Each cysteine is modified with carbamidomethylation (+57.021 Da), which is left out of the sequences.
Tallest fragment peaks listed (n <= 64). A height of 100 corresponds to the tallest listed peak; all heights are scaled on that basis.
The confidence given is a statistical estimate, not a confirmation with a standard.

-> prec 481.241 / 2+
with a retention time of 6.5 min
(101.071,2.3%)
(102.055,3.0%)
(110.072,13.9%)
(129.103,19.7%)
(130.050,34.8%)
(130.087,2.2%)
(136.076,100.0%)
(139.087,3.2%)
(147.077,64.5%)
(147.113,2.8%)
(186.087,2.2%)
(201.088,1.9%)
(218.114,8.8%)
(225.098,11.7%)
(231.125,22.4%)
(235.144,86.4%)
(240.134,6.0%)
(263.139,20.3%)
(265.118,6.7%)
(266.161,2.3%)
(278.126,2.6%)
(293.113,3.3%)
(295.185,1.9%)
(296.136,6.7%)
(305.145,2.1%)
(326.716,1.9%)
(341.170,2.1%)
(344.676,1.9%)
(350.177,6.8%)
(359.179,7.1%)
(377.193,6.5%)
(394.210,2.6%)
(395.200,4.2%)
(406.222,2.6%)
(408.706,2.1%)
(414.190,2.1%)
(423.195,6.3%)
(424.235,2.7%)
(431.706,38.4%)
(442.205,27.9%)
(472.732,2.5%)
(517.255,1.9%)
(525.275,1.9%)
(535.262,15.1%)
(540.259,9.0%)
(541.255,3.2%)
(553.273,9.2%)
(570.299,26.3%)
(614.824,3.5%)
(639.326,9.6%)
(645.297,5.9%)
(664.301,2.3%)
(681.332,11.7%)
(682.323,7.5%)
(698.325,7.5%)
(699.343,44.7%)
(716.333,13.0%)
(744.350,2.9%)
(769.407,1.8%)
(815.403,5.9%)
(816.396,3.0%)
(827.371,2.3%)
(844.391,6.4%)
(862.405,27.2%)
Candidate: VYEKHSAQ, probability 99%
Modified residues: none
Chemical formula: C42H64N12O14
Backbone bonds with an ion: 7 of 7
Protein match: Fructose-1,6-bisphosphatase 1 (FBP1, P09467)
Protein positions: 331-338
Taxon: Homo sapiens
Precursor neutral mass: 960.467 Da
Order not shown by the fragments: none
Fragment matches: 136.08 = Y immonium; 235.14 = a2; 147.08 = y1; 699.34 = y6; 431.71 = y7²⁺; 130.05 = y1-NH3; 442.21 = y4; 862.41 = y7; 570.30 = y5; 263.14 = b2; 110.07 = H immonium; 681.33 = y6-H2O; 225.10 = internal HS; 639.33 = b5-H2O; 553.27 = y5-NH3; 218.11 = y2; 682.32 = y6-NH3; 350.18 = y6²⁺; 265.12 = internal YE-CO; 296.14 = internal HSA; 844.39 = y7-H2O; 423.20 = y7-NH3²⁺; 815.40 = b7; 293.11 = internal YE; 102.06 = E immonium; 278.13 = internal HSA-H2O; 472.73 = precursor-NH3²⁺; 101.07 = Q immonium; 266.16 = internal KH; 341.17 = y6-H2O²⁺; 305.15 = y3; 201.09 = y2-NH3

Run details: Sample species: Homo sapiens. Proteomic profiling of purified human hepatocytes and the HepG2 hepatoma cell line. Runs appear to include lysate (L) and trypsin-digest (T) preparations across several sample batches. The sample: method: Q Exactive, LC-MS/MS. The technique used to fragment the peptides was HCD.